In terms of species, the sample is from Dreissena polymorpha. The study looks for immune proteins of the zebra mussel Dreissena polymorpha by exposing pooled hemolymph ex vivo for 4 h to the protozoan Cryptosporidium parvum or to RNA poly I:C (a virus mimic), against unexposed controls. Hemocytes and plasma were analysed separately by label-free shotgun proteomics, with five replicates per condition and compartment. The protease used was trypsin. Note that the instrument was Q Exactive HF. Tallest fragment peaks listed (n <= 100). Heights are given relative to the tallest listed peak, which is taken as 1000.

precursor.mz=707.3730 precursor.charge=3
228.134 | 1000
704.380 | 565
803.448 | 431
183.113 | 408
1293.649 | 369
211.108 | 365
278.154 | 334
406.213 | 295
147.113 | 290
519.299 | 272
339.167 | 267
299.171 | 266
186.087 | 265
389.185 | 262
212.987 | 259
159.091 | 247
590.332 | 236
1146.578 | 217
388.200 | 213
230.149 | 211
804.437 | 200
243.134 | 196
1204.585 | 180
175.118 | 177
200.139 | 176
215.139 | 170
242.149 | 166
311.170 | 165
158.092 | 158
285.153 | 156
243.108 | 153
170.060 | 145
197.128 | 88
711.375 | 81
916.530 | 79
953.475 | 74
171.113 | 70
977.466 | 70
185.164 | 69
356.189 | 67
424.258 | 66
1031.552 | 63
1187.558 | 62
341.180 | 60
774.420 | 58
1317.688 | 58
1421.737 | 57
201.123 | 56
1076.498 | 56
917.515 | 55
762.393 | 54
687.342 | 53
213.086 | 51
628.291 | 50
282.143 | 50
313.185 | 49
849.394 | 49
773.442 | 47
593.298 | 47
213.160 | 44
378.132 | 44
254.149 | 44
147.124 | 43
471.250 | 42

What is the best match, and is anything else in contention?
  LNAGIETKFDDIVNALQMK (confidence 99%)

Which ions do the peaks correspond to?
147.11: y_1, 278.15: y_2, 406.21: y_3, 519.30: y_4, 590.33: y_5, 704.38: y_6, 803.45: y_7, 916.53: y_8, 1031.55: y_9, 1146.58: y_10, 1293.65: y_11, 1421.74: y_12, 711.38: y_12++, 228.13: b_2, 299.17: b_3, 356.19: b_4, 1204.59: b_11, 1317.69: b_12, 388.20: y_3-H2O, 389.19: y_3-NH3, 687.34: y_6-NH3, 211.11: b_2-NH3, 282.14: b_3-NH3, 339.17: b_4-NH3, 1187.56: b_11-NH3, 200.14: a_2, 158.09: internal NA-CO, 171.11: internal GI, 185.16: internal IV-CO, 186.09: internal NA, 213.16: internal IV, 215.14: internal IE-CO, 230.15: internal TK, 242.15: internal LQ, 243.11: internal NAG, 243.13: internal IE, 285.15: internal VNA, 313.19: internal ALQ, 378.13: internal FDD

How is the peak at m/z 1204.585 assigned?
For m/z 1204.585, the assignment is b_11: the first 11 residues (LNAGIETKFDD), charge 1+.